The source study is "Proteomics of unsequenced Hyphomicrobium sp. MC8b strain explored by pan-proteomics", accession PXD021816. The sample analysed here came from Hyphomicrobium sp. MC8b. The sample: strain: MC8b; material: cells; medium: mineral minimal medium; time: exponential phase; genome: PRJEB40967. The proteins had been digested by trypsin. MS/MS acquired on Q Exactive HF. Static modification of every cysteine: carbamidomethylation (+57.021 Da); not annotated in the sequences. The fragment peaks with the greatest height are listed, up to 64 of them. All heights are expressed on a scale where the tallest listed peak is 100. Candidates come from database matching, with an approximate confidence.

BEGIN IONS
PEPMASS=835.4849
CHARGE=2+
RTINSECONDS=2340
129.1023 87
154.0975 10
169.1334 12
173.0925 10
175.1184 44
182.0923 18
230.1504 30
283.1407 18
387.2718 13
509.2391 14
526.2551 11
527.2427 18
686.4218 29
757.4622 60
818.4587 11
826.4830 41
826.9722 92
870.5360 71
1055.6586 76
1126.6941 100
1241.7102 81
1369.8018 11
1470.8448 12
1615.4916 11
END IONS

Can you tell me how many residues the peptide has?
16 amino acid residues.

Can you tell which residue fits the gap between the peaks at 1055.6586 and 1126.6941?
For a gap of 71.0355, the match is alanine (A), with residue mass 71.0371.

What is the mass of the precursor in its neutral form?
Applying (m/z − 1.00728) × 2 yields 1668.955 Da.

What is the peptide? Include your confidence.
QATKDAGKIAGLEVLR
How sure: 99%
Lower-ranked matches: none found

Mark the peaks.
internal-AT 173.0925, y1 175.1184, b2-H2O 182.0923, internal-TK 230.1504, b3-H2O 283.1407, y3 387.2718, b5-H2O 526.2551, b5-NH3 527.2427, y6 686.4218, y7 757.4622, parent-H2O++ 826.4830, parent-NH3++ 826.9722, y8 870.5360, y10 1055.6586, y11 1126.6941, y12 1241.7102, y13 1369.8018, y14 1470.8448